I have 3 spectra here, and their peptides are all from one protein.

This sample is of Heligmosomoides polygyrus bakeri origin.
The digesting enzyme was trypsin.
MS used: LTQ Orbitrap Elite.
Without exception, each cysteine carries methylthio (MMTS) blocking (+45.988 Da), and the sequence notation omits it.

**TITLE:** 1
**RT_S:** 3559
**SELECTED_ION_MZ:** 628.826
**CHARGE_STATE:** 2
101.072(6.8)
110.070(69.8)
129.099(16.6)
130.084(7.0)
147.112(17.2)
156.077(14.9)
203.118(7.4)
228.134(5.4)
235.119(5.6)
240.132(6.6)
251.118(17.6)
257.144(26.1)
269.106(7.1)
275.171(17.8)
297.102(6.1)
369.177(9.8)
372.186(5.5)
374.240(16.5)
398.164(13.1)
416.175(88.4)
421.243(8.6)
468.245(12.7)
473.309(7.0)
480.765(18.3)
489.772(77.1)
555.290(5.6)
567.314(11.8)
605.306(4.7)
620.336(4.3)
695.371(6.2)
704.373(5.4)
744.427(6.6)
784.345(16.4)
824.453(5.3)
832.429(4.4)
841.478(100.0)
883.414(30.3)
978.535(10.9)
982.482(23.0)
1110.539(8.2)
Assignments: 147.11 y1 +K, 275.17 y2 +Q, 374.24 y3 +V, 473.31 y4 +V, 744.43 y7 +DGV, 841.48 y8 +P, 421.24 y8^2, 978.54 y9 +H, 489.77 y9^2, 555.29 y10^2 +M, 416.18 b3 +FMH, 784.35 b7, 883.41 b8 +V, 982.48 b9 +V, 1110.54 b10 +Q, 130.08 y1-NH3, 824.45 y8-NH3, 480.77 y9-H2O^2, 398.16 b3-H2O, 228.13 int(VQ), 235.12 int(HP), 269.11 int(MH), 369.18 int(PDGV), 468.25 int(PDGVV), 567.31 int(PDGVVV), 101.07 imm Q, 110.07 imm H
Peptide matches:
- FMHPDGVVVQK (99%)

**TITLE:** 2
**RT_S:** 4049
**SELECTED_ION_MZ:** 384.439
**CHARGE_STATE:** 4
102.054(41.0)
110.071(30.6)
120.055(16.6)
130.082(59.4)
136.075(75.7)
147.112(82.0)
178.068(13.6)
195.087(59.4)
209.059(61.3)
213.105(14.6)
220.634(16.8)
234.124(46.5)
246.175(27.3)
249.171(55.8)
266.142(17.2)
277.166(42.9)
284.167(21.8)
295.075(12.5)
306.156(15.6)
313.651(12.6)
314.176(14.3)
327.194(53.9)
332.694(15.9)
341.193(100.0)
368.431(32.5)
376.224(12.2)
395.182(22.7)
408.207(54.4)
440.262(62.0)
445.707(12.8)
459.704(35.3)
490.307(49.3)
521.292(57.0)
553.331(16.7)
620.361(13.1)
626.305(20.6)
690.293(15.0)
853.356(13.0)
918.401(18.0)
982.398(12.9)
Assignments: 147.11 y1 +K, 341.19 y3 +GH, 440.26 y4 +V, 220.63 y4^2, 690.29 b5, 853.36 b6 +Y, 982.40 b7 +E, 332.69 y6-H2O^2, 918.40 b7-CH4SO, 102.05 imm E, 110.07 imm H, 136.08 imm Y
Peptide matches:
- M(+15.99)YHIEYEIVGHK (99%)

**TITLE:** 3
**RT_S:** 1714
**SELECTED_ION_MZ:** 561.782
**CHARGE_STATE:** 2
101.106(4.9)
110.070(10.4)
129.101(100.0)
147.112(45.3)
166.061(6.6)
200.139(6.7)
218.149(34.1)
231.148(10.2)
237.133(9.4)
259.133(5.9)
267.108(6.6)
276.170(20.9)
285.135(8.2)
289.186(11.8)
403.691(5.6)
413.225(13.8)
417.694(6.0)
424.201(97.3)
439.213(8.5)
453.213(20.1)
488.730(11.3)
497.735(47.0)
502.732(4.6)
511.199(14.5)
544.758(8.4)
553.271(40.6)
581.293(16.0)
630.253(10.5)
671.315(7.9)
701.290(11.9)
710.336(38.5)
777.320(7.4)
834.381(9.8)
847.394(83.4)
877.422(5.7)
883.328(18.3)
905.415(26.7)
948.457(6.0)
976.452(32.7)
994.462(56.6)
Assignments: 147.11 y1 +K, 218.15 y2 +A, 289.19 y3 +A, 581.29 y5 +EY, 710.34 y6 +E, 847.39 y7 +H, 424.20 y7^2, 994.46 y8 +F, 497.74 y8^2, 276.17 b2 +KF, 413.23 b3 +H, 671.32 b5 +EE, 834.38 b6 +Y, 417.69 b6^2, 905.42 b7 +A, 453.21 b7^2, 976.45 b8 +A, 488.73 b8^2, 129.10 y1-H2O, 200.14 y2-H2O, 101.11 a1, 877.42 a7, 948.46 a8, 553.27 precursor-NH3^2, 267.11 int(HE), 285.14 int(FH), 110.07 imm H
Peptide matches:
- KFHEEYAAK (99%)

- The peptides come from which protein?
  SnoaL-like domain-containing protein (HPBE_LOCUS351, A0A183F2I9).

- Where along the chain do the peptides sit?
  FMHPDGVVVQK (43-53), KFHEEYAAK (74-82), MYHIEYEIVGHK (140-151).

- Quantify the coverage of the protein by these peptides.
  A total of 32 of 151 residues (21%).